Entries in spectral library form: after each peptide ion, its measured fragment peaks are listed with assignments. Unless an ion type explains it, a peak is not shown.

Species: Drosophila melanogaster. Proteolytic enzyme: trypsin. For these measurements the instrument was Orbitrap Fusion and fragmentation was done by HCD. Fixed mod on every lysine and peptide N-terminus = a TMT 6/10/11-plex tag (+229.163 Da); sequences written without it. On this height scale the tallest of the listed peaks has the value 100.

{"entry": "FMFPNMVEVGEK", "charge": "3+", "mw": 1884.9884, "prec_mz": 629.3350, "moz": [1225.594,1097.553,1096.551,997.484,969.488,889.519,866.443,838.448,790.451,772.439,661.408,655.347,627.353,562.340,508.279,505.318,487.308,480.284,377.239,376.275,349.243,343.143,230.170,229.118,212.103,201.123,120.081], "height": [3,4,4,28,11,7,99,9,37,6,39,80,10,100,34,23,4,4,14,93,3,4,52,7,22,10,61], "annotation": ["b8","b7 13C","b7","b6","a6","y6","b5","a5","y5","y5-H2O","y4","b3","a3","y3","b2","y2","y2-H2O","a2","b1","y1","a1","PNM internal","cleaved tag","VE internal","PN internal","VE-CO internal","immonium F"]}
Chance of being right: 99%

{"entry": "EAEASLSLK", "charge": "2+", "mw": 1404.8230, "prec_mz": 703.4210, "moz": [1047.626,1030.562,1012.551,976.590,917.478,899.467,889.484,847.545,830.446,812.435,802.451,776.508,717.362,699.351,694.414,689.476,689.367,630.329,602.334,576.392,559.292,531.297,489.359,430.250,402.255,376.275,359.213,331.218,230.170], "height": [12,5,5,6,16,6,2,15,13,6,4,13,20,5,8,8,3,16,3,19,25,7,12,11,5,42,23,11,100], "annotation": ["y8","b8","b8-H2O","y7","b7","b7-H2O","a7","y6","b6","b6-H2O","a6","y5","b5","b5-H2O","p-H2O++","y4","a5","b4","a4","y3","b3","a3","y2","b2","a2","y1","b1","a1","cleaved tag"]}
Chance of being right: 99%

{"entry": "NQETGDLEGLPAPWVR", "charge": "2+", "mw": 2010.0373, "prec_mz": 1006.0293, "moz": [1667.835,1539.776,1454.731,1410.736,1309.688,1286.641,1258.646,1173.557,1156.531,1137.640,1116.536,1088.537,1024.556,997.515,987.494,895.514,874.410,857.381,838.493,759.382,725.409,708.382,702.361,674.365,601.314,573.319,557.319,551.296,540.292,472.271,452.228,444.276,443.240,383.207,344.213,316.218,284.139,274.187,257.160,256.144,230.170,175.119,169.097,158.092], "height": [3,8,7,16,9,22,11,30,3,49,15,3,7,16,12,39,50,4,5,5,32,10,10,3,29,9,19,4,26,17,4,11,4,7,31,8,25,5,7,10,100,37,5,5], "annotation": ["y15","y14","b12","y13","y12","b10","a10","b9","b9-NH3","y10","b8","a8","y9","p-NH3++","b7","y8","b6","b6-NH3","y7","b5","y6","y6-NH3","b4","a4","b3","a3","y4","PAPWV internal","y4-NH3","b2","PAPW internal","a2","y3-NH3","PWV internal","b1","a1","PW internal","y2","y2-NH3","PW-CO internal","cleaved tag","y1","PA internal","y1-NH3"]}
Chance of being right: 99%

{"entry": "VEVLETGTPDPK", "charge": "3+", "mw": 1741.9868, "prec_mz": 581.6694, "moz": [1058.595,1040.584,1030.600,957.547,939.537,900.526,882.516,872.531,799.478,771.483,685.409,670.435,642.440,588.356,557.350,529.355,473.328,458.282,430.287,413.237,376.276,343.208,329.239,301.244,260.124,237.168,230.170,213.087,185.092,159.077], "height": [2,2,2,8,3,6,2,1,23,3,12,29,2,8,34,5,100,17,2,2,11,4,5,2,1,10,9,14,8,3], "annotation": ["b8","b8-H2O","a8","b7","b7-H2O","b6","b6-H2O","a6","b5","a5","y4","b4","a4","y3","b3","a3","y2","b2","a2","y6-H2O++","y1","y4++","b1","a1","TGT internal","y2++","cleaved tag","PD internal","PD-CO internal","TG internal"]}
Chance of being right: 99%

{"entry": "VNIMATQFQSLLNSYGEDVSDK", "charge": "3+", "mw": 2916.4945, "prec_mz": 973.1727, "moz": [1455.718,1350.713,1349.707,1342.631,1331.696,1325.609,1262.672,1228.588,1141.557,1134.616,1106.621,987.548,978.494,969.539,959.554,921.473,859.490,841.480,792.429,758.443,687.406,677.402,578.334,556.365,528.370,491.302,443.281,376.275,329.238,276.134,230.170,230.113,228.134,216.098,202.082,201.123,198.087,136.076,120.081], "height": [8,8,8,18,11,10,11,18,19,29,5,75,60,16,9,13,44,14,27,82,66,36,66,59,14,24,25,100,11,16,94,13,5,7,8,5,11,9,39], "annotation": ["y11","b10 13C","b10","y10","b10-H2O","y10-NH3","b9","y9","y8","b8","a8","b7","y7","b7-H2O","a7","y6","b6","b6-H2O","y5","b5","b4","y4","y3","b3","a3","y2","b2","y1","b1","QF internal","cleaved tag","TQ internal","NI internal","QS internal","NS internal","SL internal","QS-H2O internal","immonium Y","immonium F"]}
Chance of being right: 99%